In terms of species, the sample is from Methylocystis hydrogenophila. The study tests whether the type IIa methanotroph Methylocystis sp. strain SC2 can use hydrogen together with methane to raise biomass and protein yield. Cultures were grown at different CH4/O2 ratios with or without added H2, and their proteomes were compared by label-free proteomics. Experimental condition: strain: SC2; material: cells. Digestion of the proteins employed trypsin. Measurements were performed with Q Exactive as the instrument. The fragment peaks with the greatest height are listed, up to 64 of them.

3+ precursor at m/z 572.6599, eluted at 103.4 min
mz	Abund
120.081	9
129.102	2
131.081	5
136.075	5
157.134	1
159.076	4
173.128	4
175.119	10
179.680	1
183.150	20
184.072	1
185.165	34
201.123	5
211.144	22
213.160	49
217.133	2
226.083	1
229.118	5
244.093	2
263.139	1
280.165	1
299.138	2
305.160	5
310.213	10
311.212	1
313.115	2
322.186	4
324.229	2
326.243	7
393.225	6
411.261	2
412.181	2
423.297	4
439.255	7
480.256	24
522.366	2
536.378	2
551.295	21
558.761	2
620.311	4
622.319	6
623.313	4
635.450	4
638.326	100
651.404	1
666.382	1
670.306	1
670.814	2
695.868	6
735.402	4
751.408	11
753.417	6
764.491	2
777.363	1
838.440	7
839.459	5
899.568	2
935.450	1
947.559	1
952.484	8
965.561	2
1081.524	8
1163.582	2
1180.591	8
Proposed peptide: VLLPIVENSISASAFR
ID confidence: confident
Modifications: none
Elemental formula: C78H130N20O23
Theoretical neutral mass: 1714.9618 Da
Matched intensity: 87%
Precursor neutral mass: 1714.958 Da
Order not shown by the fragments: V1-L2
Identified fragments: immonium F (120.08), int SA-28 (131.08), int SA (159.08), int SI-28 (173.13), y1 (175.12), int LP-28 (183.15), a2 (185.17), int SI (201.12), int LP (211.14), b2 (213.16), int EN-18 (226.08), int VE (229.12), int EN (244.09), y2-17 (305.16), int PIV (310.21), y2 (322.19), int LLP (324.23), b3 (326.24), y3 (393.23), b4 (423.30), int PIVE (439.26), y4 (480.26), b5 (536.38), y5 (551.30), y6-18 (620.31), b6 (635.45), y6 (638.33), y13^2+ (695.87), y7 (751.41), b7 (764.49), y8 (838.44), y9-17 (935.45), b9-18 (947.56), y9 (952.48), b9 (965.56), y10 (1081.52), y11 (1180.59)